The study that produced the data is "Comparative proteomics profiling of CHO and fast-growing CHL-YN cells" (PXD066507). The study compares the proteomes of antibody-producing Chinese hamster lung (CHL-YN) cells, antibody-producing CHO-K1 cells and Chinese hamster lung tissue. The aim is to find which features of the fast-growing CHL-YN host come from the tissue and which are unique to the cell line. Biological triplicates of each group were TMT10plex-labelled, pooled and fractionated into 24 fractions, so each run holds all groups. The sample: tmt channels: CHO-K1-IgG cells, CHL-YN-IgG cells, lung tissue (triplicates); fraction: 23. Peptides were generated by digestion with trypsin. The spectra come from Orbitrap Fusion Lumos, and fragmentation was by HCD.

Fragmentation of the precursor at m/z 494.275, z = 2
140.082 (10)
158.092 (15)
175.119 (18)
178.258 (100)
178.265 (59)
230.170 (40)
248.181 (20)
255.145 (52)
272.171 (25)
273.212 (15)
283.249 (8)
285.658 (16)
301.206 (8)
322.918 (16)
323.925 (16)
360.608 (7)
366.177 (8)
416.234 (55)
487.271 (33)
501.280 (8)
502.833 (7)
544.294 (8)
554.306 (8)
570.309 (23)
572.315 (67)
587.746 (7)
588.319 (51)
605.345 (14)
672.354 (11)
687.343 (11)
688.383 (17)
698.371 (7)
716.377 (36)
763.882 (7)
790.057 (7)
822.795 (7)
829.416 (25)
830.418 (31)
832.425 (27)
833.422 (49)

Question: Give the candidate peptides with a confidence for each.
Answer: [TMT6plex]-ADATQPR
Confidence: 99%

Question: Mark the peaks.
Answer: y1-NH3 at 158.092, y1 at 175.119, intact tag at 230.170, y2-NH3 at 255.145, y2 at 272.171, a1 at 273.212, b1 at 301.206, b2 at 416.234, b3 at 487.271, y4 at 501.280, y5-H2O at 554.306, b4-H2O at 570.309, y5 at 572.315, b4 at 588.319, y6 at 687.343, a5 at 688.383, b5-H2O at 698.371, b5 at 716.377

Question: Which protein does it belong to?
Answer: Gamma-tubulin complex component (Tubgcp4, A0A9J7G757), residues 489 to 495 (not unique: other genes encoding it, 1).

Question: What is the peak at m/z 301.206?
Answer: m/z 301.206 is due to b1, that is, the first residue (A), charge 1+.

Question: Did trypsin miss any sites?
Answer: The peptide contains none.

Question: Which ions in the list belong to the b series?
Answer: b1, b2, b3, b4 and b5.